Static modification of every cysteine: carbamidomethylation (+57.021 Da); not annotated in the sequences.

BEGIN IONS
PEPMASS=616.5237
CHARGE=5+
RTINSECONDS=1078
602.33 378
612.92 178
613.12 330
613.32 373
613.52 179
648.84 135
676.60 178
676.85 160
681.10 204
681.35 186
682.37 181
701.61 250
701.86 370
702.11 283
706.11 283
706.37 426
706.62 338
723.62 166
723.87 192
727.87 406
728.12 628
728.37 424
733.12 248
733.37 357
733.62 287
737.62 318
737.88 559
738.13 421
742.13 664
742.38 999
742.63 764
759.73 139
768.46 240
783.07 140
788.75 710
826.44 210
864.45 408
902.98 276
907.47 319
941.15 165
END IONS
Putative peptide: IGSTENISNTKEPSEKLESTSSKVKQEK
Probability correct: 0.90
Mods: none | Monoisotopic mass: 3077.5728 Da | Precursor error: +3.0 ppm | Intensity explained: 29% | Taxon: Homo sapiens | Observed mass: 3077.582 Da | Residues whose order the peaks leave open: I1-S3, N9-E12, P13-K16, L17-K28
What each peak is: 788.75 (y21+++); 864.45 (y23+++); 602.33 (y16+++); 613.32 (precursor-NH3^5 13C); 613.12 (precursor-NH3^5); 907.47 (y24+++); 902.98 (y16++); 826.44 (y22+++); 682.37 (y12++); 613.52 (precursor-NH3^5 13C2); 612.92 (precursor-H2O^5); 941.15 (y25+++); 759.73 (y20+++)

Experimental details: Species sampled: Homo sapiens. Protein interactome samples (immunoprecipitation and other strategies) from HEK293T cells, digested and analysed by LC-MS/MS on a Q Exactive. Sample details: strain: HEK293T; material: cells. Digestion enzyme: trypsin. These are HCD spectra.